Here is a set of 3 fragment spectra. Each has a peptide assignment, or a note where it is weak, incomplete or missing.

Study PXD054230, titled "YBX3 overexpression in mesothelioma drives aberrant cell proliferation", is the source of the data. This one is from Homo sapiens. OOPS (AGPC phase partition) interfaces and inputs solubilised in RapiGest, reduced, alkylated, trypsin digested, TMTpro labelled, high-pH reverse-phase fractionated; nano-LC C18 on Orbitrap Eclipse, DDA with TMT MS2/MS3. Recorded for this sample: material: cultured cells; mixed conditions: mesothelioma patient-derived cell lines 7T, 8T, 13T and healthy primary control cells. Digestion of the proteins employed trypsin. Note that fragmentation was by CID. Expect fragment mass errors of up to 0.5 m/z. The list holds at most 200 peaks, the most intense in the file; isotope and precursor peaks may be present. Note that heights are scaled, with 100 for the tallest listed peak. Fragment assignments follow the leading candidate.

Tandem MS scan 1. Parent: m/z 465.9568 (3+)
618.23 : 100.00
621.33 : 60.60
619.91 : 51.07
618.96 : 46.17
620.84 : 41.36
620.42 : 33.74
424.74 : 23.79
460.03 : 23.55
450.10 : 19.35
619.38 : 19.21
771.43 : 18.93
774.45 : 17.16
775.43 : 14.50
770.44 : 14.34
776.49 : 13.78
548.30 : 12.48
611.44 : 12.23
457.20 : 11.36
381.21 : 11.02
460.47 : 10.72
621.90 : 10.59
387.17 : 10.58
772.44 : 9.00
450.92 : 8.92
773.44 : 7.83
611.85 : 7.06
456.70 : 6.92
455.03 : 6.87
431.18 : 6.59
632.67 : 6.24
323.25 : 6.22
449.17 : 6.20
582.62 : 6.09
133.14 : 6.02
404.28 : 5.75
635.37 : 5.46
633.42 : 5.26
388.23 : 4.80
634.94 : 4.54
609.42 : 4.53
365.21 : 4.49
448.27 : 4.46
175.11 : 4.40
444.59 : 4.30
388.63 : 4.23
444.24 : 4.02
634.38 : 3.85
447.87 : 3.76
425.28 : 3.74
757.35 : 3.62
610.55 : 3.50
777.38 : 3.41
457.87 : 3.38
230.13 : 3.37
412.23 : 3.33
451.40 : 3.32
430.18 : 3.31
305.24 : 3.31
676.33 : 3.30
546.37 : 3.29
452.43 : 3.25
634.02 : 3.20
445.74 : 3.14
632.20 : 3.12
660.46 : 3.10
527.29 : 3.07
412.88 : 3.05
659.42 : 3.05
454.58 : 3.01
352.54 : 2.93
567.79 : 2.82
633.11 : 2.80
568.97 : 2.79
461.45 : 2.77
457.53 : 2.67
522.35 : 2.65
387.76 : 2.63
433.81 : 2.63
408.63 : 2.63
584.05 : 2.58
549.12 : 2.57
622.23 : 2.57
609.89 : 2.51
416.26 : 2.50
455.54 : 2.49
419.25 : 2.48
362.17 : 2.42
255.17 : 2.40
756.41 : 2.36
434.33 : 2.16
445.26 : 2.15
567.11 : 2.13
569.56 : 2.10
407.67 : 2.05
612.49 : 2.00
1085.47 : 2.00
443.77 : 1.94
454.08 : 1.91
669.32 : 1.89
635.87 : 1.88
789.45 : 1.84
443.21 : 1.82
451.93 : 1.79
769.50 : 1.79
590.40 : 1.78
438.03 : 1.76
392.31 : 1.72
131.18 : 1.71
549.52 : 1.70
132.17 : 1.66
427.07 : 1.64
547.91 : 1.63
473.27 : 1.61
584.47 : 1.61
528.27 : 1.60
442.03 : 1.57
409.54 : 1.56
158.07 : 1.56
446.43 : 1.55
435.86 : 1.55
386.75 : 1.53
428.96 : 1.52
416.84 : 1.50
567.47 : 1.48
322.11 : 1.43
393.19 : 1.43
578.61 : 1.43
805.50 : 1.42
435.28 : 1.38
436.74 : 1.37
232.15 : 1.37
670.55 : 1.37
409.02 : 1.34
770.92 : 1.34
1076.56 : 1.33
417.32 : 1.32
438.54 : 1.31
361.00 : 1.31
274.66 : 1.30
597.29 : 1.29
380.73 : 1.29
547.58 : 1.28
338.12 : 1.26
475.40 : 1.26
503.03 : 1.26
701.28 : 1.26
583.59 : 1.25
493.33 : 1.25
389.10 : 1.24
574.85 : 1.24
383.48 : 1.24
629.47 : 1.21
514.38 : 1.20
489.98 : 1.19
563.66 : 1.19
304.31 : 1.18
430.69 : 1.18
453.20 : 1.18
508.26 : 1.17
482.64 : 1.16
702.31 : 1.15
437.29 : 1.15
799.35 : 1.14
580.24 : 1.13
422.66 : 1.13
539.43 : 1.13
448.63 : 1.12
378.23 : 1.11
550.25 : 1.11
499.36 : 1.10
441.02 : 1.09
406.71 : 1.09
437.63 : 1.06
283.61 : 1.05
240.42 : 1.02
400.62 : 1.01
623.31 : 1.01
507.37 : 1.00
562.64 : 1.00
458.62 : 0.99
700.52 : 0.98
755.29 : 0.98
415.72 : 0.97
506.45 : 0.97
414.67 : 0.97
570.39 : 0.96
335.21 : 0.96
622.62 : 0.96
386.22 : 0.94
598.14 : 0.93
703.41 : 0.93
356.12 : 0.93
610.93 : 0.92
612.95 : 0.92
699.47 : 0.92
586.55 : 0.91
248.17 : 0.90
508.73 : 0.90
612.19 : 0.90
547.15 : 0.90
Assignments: no ion series assigned
Top hit: unidentified

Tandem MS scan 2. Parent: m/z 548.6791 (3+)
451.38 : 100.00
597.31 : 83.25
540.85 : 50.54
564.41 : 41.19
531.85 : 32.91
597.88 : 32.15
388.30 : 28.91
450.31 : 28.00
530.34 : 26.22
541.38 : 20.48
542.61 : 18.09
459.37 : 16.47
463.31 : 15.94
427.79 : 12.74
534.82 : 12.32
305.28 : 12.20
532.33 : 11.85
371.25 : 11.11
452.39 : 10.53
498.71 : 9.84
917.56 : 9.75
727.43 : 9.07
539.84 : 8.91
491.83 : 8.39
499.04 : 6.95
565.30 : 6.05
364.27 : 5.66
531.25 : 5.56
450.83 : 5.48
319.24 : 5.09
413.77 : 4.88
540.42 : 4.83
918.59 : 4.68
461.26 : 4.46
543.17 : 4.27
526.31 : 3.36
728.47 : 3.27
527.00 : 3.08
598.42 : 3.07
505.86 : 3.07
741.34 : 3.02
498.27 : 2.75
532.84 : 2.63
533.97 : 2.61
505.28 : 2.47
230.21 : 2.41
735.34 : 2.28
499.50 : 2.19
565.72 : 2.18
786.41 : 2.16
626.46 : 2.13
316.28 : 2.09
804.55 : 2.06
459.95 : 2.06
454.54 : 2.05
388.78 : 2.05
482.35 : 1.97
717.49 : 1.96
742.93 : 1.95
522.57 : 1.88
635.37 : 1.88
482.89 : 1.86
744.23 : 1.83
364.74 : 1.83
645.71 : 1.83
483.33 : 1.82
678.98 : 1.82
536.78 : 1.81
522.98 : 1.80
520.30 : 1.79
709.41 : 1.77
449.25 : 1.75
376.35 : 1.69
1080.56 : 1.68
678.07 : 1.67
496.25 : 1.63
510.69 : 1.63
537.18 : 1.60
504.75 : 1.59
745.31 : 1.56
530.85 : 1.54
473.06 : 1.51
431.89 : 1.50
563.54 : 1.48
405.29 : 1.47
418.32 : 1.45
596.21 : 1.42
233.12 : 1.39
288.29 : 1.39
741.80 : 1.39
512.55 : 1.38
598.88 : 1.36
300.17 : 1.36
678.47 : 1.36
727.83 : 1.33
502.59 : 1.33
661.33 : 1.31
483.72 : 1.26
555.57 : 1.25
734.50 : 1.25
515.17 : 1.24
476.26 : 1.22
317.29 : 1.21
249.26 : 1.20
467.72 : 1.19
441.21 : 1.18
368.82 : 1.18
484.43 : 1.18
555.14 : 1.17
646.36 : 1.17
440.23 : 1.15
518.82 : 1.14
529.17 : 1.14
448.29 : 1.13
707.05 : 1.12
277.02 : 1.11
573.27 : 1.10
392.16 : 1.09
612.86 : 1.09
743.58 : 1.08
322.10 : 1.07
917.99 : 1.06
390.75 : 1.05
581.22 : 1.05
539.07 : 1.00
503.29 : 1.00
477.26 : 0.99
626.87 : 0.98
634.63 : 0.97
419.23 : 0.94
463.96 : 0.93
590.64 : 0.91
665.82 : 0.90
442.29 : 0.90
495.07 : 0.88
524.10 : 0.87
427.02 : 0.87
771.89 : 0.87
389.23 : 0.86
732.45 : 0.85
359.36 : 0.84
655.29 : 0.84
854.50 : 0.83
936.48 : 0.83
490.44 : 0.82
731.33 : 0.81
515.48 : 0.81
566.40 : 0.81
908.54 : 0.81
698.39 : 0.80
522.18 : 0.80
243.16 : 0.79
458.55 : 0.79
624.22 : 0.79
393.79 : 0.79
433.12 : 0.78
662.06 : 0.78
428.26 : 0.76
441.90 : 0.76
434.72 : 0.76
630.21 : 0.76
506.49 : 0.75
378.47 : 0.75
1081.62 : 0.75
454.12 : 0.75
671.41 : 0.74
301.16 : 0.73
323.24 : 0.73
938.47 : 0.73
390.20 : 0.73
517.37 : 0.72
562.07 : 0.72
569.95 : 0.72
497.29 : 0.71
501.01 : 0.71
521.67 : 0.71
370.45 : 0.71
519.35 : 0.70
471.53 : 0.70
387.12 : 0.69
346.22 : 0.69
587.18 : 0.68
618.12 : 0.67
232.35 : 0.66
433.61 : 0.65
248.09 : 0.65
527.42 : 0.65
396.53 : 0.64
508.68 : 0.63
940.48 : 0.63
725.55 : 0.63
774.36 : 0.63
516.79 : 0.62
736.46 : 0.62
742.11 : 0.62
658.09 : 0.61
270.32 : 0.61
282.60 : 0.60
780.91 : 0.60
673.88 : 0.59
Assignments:
y1: 451.38
y2: 564.41
y3: 727.43
y3++: 364.27
b5: 804.55
b6: 917.56
b6++: 459.37
b7++: 540.85
b8++: 597.31
b6-H2O++: 450.31
b7-H2O++: 531.85
a2: 461.26
y1 isotope: 452.39
y2 isotope: 565.30
Top hit: (tmtpro)-ALDLSLYLK(tmtpro)
Estimated confidence: 65%
Competing matches: none

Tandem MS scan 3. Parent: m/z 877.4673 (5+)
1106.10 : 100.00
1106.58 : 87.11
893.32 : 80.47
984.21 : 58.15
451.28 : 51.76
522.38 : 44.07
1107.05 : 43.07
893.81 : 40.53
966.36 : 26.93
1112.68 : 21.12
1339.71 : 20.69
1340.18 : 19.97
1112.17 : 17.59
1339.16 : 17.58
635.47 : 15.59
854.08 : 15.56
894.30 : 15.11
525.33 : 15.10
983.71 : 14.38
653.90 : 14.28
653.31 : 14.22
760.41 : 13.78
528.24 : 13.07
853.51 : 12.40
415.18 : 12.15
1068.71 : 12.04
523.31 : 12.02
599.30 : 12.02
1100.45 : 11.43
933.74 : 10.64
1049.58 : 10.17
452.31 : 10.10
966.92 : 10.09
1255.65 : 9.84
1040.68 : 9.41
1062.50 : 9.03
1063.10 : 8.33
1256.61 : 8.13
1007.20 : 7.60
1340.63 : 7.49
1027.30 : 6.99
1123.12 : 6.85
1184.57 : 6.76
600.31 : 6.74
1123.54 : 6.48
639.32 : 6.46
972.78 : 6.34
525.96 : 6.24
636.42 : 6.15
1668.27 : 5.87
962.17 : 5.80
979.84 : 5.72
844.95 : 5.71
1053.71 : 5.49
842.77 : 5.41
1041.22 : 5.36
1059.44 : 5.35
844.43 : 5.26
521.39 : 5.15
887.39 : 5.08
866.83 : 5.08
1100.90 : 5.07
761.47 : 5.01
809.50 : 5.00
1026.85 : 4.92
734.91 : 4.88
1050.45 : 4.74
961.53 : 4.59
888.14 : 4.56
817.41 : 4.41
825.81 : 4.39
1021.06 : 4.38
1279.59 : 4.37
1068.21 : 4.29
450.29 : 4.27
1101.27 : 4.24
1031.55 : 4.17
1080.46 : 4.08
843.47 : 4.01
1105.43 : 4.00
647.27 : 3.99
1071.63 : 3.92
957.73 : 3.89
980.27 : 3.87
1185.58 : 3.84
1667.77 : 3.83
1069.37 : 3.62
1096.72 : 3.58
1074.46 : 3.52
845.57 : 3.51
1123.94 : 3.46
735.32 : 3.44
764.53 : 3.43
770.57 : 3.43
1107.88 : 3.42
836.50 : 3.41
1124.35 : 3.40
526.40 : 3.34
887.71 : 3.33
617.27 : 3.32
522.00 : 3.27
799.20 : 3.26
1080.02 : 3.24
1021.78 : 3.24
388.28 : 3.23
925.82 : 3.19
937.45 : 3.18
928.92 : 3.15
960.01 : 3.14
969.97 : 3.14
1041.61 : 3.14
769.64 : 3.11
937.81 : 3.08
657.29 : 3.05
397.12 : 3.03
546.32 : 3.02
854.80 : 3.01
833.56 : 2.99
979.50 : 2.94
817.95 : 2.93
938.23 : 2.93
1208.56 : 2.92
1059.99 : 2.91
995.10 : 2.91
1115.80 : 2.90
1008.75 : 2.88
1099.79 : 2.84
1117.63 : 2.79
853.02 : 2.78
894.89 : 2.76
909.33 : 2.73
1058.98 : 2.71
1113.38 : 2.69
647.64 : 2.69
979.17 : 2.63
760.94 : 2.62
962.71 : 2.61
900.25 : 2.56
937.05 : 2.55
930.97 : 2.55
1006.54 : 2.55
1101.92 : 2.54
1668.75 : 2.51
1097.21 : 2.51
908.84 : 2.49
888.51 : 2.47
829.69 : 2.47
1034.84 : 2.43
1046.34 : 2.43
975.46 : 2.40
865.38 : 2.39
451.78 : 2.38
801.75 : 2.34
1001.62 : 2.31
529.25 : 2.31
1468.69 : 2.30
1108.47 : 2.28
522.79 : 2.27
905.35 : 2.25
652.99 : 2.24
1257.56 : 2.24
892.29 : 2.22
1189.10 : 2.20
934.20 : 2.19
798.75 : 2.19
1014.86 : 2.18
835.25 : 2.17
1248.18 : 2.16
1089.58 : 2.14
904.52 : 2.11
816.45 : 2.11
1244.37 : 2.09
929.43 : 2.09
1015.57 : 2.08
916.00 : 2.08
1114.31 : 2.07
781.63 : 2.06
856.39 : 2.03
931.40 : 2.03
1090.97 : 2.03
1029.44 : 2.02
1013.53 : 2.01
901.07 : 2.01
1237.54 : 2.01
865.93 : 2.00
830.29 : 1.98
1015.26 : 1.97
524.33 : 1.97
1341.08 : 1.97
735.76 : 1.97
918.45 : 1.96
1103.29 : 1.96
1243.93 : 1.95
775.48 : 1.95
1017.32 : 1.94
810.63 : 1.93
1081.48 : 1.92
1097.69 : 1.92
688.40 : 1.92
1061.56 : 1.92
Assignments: no ion series assigned
Top hit: unidentified